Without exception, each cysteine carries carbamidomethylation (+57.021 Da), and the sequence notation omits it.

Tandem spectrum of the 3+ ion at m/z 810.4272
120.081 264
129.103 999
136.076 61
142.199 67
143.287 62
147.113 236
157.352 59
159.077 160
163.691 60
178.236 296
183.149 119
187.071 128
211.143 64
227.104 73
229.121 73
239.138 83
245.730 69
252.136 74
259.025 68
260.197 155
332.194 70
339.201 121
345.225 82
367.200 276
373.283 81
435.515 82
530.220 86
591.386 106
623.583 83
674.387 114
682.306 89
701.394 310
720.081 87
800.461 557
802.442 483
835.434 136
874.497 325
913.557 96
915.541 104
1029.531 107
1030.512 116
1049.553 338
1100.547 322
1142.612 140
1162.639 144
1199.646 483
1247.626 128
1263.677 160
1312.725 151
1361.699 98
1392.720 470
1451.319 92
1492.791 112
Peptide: DAEPPATPPIQIGNDIVNIEAVR
Estimated probability: 0.90
PTMs: none
Calculated monoisotopic mass: 2428.2598 Da
Mass error: -0.0 ppm
Explained intensity: 36%
Bond coverage: 9 of 22
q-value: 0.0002
Measured neutral mass: 2428.260 Da
Ion assignments: [(345.225, "y3"), (701.394, "y6"), (800.461, "y7"), (913.557, "y8"), (1142.612, "y10"), (1199.646, "y11"), (1312.725, "y12"), (874.497, "y16++"), (187.071, "b2"), (682.306, "b7"), (229.121, "y4-NH3++"), (1100.547, "b11-NH3"), (159.077, "a2"), (339.201, "internal-PIQ"), (367.200, "internal-PPAT")]

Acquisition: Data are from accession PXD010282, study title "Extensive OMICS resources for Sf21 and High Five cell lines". Species listed for the study: Spodoptera frugiperda and Trichoplusia ni. Sample conditions: strain: High Five; material: cells; extract: tryptic peptides, high pH reversed-phase prefractionated; method: MaxQuant Andromeda peak list, HCD FTMS. The proteins were cleaved with trypsin. Where isotope peaks gave a fragment's charge, it was converted to its singly charged m/z.